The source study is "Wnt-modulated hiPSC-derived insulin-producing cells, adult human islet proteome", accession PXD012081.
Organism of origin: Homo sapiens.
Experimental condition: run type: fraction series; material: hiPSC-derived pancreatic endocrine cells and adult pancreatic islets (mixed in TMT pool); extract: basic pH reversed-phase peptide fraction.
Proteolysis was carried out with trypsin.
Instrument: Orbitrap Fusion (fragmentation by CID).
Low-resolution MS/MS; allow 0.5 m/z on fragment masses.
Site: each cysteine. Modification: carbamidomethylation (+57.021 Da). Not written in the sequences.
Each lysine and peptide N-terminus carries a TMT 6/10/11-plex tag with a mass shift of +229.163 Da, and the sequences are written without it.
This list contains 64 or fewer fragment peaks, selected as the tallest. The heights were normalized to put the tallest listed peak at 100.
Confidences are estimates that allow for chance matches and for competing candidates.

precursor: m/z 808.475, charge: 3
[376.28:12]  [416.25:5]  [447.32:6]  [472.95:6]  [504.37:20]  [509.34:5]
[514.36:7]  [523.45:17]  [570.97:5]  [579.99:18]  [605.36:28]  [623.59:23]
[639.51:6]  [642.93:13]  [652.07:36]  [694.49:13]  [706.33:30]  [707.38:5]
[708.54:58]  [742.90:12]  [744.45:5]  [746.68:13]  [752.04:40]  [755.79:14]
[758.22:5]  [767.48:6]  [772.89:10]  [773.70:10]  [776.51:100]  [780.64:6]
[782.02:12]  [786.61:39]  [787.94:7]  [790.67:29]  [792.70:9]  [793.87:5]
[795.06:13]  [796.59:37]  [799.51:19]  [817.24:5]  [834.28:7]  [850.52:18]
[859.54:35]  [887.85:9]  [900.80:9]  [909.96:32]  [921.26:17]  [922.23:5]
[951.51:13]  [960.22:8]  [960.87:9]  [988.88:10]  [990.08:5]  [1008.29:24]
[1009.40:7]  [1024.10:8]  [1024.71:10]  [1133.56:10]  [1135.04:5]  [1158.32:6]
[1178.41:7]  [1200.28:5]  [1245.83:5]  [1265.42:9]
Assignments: 708.54 (b10^2), 752.04 (b11^2), 786.61 (b12-18^2), 652.07 (b9^2), 859.54 (b13^2), 909.96 (b14^2), 706.33 (y5), 605.36 (y4), 1008.29 (y8), 623.59 (b8^2), 504.37 (y3), 850.52 (b13-18^2), 579.99 (b7^2), 523.45 (b6^2), 921.26 (y7), 951.51 (b15-18^2), 642.93 (b9-18^2), 742.90 (b11-18^2), 376.28 (y1), 988.88 (b16^2), 1024.71 (b17^2), 960.87 (b15^2), 1265.42 (y11), 834.28 (y6), 1009.40 (y8 13C), 1178.41 (y10), 447.32 (y2), 472.95 (b5^2), 922.23 (y7 13C), 1245.83 (b8), 758.22 (b3), 707.38 (y5 13C)
Proposed peptide: KGNVSTISGLSSQTTGAK
How sure: 99%
Monoisotopic mass: 2422.4000 Da | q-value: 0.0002 | Protein match: Neurobeachin (NBEA, Q8NFP9) | Residues: 978-995 | Organism: Homo sapiens | Neutral mass: 2422.403 Da